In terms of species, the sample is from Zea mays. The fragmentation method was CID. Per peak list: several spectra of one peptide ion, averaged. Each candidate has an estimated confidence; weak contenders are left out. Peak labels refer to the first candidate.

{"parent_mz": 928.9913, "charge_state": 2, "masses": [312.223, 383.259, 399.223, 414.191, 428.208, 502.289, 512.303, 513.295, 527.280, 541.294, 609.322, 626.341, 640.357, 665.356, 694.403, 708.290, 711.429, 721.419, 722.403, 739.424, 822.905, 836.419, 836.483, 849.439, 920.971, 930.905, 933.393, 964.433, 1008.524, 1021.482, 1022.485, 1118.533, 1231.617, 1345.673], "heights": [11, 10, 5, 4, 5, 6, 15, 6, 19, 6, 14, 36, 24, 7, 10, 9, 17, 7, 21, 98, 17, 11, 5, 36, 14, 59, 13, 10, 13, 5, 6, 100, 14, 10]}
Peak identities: 502.289 = y4, 665.356 = y5, 849.439 = y7, 1021.482 = y9, 1118.533 = y10, 1231.617 = y11, 1345.673 = y12, 822.905 = y15 2+, 312.223 = b3, 383.259 = b4, 512.303 = b5, 626.341 = b6, 739.424 = b7, 836.483 = b8, 1008.524 = b10, 609.322 = b6-NH3, 721.419 = b7-H2O, 722.403 = b7-NH3, 711.429 = a7, 399.223 = int VVAE, 414.191 = int VAEN, 428.208 = int AENL, 1022.485 = y9 isotope
Proposed peptide: IVVAENLPGDPSYQNLK
Reliability: 0.99
Mods: none; Chemical formula: C83H133N21O27; Bonds covered: 10 of 16